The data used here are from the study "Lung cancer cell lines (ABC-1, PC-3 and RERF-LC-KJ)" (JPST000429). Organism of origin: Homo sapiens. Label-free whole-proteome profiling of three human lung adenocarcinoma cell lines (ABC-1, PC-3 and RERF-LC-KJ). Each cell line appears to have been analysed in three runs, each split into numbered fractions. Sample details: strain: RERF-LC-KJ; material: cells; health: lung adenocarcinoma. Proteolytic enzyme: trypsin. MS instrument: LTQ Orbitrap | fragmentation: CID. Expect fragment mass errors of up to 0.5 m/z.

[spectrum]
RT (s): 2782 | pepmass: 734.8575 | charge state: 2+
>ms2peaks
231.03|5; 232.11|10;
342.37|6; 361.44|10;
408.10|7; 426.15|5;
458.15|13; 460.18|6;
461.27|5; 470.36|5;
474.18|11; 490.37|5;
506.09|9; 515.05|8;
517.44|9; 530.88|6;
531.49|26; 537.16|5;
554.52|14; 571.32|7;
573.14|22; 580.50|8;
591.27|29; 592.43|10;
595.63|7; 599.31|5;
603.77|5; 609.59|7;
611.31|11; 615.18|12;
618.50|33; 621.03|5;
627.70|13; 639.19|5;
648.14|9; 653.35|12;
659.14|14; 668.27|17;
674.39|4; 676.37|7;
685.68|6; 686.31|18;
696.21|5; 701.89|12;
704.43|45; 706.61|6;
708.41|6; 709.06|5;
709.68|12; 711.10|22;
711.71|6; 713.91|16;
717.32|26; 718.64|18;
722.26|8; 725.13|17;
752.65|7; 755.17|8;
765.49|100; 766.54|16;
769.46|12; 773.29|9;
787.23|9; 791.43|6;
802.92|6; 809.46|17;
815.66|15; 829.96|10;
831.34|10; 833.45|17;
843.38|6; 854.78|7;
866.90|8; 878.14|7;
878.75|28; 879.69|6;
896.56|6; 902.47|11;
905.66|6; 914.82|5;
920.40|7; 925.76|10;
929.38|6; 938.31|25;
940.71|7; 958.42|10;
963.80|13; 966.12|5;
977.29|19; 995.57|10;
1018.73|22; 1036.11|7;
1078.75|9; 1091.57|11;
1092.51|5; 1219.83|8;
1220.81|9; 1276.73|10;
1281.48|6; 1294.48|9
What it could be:
1) SSSESLIFSGNQGR - 0.99
Formula: C60H97N19O24
Calculated monoisotopic mass: 1467.6954 Da
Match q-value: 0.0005
Taxon: Homo sapiens
Neutral mass: 1467.700 Da
Order not shown by the fragments: S3-E4, S5-L6, N11-Q12, G13-R14
Assignments: 232.11 -> y2, 342.37 -> y3-18, 460.18 -> b5-18, 474.18 -> y4, 531.49 -> y5, 591.27 -> b6, 592.43 -> b6 13C, 618.50 -> y6, 648.14 -> y12^2, 686.31 -> b7-18, 704.43 -> b7, 765.49 -> y7, 766.54 -> y7 13C, 833.45 -> b8-18, 878.75 -> y8, 879.69 -> y8 13C, 995.57 -> b10, 1078.75 -> y10, 1091.57 -> b11-18, 1276.73 -> b13-18 or y12-18